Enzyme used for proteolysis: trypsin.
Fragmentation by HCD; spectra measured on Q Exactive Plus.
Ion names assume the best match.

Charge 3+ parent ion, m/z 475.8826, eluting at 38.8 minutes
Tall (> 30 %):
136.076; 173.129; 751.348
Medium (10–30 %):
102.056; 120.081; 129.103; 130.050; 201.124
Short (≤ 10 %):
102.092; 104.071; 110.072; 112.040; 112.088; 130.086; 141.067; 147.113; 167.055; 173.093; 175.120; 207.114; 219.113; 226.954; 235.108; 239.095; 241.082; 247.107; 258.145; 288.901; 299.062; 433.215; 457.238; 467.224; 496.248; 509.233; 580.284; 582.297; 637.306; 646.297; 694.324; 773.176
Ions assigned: 102.06 -> a1; 110.07 -> imm(H); 129.10 -> y1-H2O; 130.05 -> b1; 130.09 -> y1-NH3; 136.08 -> imm(Y); 147.11 -> y1; 241.08 -> b2-H2O; 467.22 -> y8²⁺; 509.23 -> y4; 582.30 -> y5-CH4SO; 646.30 -> y5
Best hit: [Acetyl]-SEYASSIHSQM[Oxidation]K, probable
Mods: acetylation on the N-terminus and oxidation on M11
Formula: C59H92N16O23S
Precursor error: +1.2 ppm
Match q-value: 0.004
Measured neutral mass: 1424.626 Da
Residues whose order the peaks leave open: E2-A4, S5-I7, S9-M11